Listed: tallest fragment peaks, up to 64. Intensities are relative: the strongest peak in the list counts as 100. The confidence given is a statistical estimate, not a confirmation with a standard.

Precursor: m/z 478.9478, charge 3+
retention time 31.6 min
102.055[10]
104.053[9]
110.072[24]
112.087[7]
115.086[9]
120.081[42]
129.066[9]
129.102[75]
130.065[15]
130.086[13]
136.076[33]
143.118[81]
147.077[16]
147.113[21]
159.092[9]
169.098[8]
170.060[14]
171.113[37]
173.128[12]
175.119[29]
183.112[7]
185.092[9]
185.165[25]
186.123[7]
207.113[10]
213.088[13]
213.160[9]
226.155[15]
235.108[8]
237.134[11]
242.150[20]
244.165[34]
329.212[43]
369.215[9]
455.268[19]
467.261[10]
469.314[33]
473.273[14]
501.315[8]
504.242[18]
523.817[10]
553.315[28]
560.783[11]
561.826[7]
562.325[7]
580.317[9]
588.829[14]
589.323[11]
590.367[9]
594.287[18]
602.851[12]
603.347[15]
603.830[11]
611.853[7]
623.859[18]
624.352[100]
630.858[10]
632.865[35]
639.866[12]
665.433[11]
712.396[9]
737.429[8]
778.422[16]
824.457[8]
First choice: AVAAPRPDRLVNR, 99%
PTMs: none
Elemental formula: C61H107N23O17
Calculated monoisotopic mass: 1433.8215 Da
Cleavages seen: 7 of 12
Measured neutral mass: 1433.822 Da
Order not fixed by the main ion series: P5-D8, L10-N12
Identified fragments: 112.087 = Imm-R-17, 143.118 = a2, 171.113 = b2, 175.119 = y1, 242.150 = b3, 329.212 = y5^2, 455.268 = y12^3, 473.273 = parent-17^3, 501.315 = y4, 553.315 = y9-17^2, 561.826 = y9^2, 562.325 = y9^2 isotope, 588.829 = y10-17^2, 623.859 = y11-18^2, 624.352 = y11-17^2, 630.858 = b12^2, 632.865 = y11^2, 778.422 = b8

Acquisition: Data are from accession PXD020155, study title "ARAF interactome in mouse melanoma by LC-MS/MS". The sample derives from Mus musculus. The sample: strain: NRAS-mutated mouse melanoma cells; material: cultured melanoma cells; medium: HAM F-12 with 10% fetal bovine serum; extract: anti-ARAF immunoprecipitation, on-bead tryptic digest. Digestion was done with trypsin. Instrument used: Q Exactive HF-X. Fragmentation used: HCD.